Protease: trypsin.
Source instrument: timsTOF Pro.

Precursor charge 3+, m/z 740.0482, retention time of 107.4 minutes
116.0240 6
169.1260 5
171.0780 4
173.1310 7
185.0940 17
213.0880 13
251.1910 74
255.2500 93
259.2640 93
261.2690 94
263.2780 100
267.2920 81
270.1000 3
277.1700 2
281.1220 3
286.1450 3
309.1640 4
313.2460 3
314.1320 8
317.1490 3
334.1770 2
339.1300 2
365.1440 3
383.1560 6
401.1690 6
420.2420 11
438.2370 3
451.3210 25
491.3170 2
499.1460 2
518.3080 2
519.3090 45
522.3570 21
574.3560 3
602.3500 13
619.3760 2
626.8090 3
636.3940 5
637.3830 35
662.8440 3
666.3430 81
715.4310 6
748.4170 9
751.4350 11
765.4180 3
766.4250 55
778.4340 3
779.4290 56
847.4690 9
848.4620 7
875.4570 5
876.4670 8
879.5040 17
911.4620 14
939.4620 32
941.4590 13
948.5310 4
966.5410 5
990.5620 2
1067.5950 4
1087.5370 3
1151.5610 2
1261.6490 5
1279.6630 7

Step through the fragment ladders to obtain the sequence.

At charge 3+, a precursor m/z of 740.0482 gives a neutral mass of 2217.123 Da.

Series: y; read from: C-terminus; start: water plus a proton (19.018):
y1 451.3210: +432.3032 = K(+304.21)
y2 522.3570: +71.0360 = A
y3 637.3830: +115.0260 = D
y4 766.4250: +129.0420 = E
y5 879.5040: +113.0790 = L/I
y6 966.5410: +87.0370 = S
y7 1067.5950: +101.0540 = T
y9 1279.6630: +212.0680 = a gap (could be D + P, in either order)
The whole peptide (MH+) lies 938.47 above the last y ion, matching a gap that this step does not resolve

b ions read from the N-terminal end; the starting point is a proton (1.007):
b1 420.2420: +419.2347 = D with the terminal +304.21
b2 519.3090: +99.0670 = V
b3 666.3430: +147.0340 = M(+15.99)
b4 779.4290: +113.0860 = L/I
b5 939.4620: +160.0330 = C(+57.02)

Combined: (tmtpro)-DVM(ox)LC(cam)(212.0680 Da)TSLEDAK(tmtpro). These steps give only the mass of each gap. Any L could be I.

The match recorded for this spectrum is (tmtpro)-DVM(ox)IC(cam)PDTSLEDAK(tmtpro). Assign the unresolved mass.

212.0680: PD, 212.080 by calculation
Whole peptide: calculated 2217.115 Da, measured 2217.123.

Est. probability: 99%
Marked peaks: 451.3210 y1 | 522.3570 y2 | 637.3830 y3 | 766.4250 y4 | 879.5040 y5 | 966.5410 y6 | 1067.5950 y7 | 1279.6630 y9 | 420.2420 b1 | 519.3090 b2 | 666.3430 b3 | 779.4290 b4 | 939.4620 b5 | 619.3760 y3-H2O | 748.4170 y4-H2O | 948.5310 y6-H2O | 1261.6490 y9-H2O | 602.3500 b3-CH4SO | 715.4310 b4-CH4SO | 875.4570 b5-CH4SO | 1087.5370 b7-CH4SO | 491.3170 a2 | 751.4350 a4 | 911.4620 a5 | 314.1320 PDT internal | 401.1690 PDTS internal